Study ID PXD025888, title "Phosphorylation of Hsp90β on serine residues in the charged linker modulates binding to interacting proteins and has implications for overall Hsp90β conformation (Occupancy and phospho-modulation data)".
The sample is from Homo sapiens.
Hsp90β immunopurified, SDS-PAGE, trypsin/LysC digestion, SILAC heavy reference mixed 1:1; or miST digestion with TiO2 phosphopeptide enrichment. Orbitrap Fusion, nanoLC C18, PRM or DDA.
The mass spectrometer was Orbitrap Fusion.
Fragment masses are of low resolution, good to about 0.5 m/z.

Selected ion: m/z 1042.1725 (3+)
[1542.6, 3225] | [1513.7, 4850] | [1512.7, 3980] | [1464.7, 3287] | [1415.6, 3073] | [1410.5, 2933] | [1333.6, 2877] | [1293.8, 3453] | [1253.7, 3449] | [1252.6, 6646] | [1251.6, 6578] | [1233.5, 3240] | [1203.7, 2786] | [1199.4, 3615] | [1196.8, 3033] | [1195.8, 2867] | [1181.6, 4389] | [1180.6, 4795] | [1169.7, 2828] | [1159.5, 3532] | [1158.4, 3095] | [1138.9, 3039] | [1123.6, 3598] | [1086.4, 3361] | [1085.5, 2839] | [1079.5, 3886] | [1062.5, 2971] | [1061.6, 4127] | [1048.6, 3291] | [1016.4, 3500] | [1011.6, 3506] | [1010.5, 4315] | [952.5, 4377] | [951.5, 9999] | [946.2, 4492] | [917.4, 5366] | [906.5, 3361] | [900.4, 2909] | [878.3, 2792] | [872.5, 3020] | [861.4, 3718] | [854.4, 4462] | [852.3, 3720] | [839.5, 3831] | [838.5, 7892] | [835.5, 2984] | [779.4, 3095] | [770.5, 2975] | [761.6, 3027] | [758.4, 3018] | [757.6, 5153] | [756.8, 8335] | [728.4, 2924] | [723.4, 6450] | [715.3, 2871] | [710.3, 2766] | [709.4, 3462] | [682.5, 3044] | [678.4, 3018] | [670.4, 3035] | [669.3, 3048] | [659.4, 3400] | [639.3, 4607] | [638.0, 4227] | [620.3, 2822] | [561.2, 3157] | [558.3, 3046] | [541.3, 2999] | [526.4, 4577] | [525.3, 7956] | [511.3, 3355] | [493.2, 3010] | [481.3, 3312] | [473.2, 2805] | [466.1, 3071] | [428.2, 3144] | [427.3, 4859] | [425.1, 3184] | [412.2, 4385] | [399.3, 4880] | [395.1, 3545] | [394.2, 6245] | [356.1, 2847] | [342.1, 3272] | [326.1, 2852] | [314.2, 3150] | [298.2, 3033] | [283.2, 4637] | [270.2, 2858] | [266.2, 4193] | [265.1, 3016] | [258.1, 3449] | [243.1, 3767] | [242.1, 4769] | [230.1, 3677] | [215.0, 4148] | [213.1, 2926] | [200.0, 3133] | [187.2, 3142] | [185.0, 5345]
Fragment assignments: y2 +QK[+8.0142] 283.2, y3 +E 412.2, y4 +L 525.3, y6 +AI 709.4, y7 +E 838.5, y8 +L 951.5, y9 +Q 1079.5, y10 +T 1180.6, y11 +A 1251.6, y21(2+) 1233.5, b2 +AL 185.0, b3 +L 298.2, b4 +E 427.3, b5 +M 558.3, b6 +T 659.4, b8 +EE 917.4, b9 +V 1016.4, y5-H2O 620.3, b5-NH3 541.3, b7-H2O 770.5, a3 270.2, y7 isotope 839.5, y8 isotope 952.5, y10 isotope 1181.6
Call: ALLEMTEEVDYDVDSYATQLEAILEQK[+8.0142] [confident, 99%]
Modifications: a heavy SILAC label on K27
Calculated mass: 3123.4937 Da
Precursor mass error: +0.6 ppm
Matched intensity: 29%
Bonds covered: 16 of 26
Observed mass: 3123.496 Da
Stretches of unproven order: A1-L2, D10-Y16, A22-I23, Q26-K27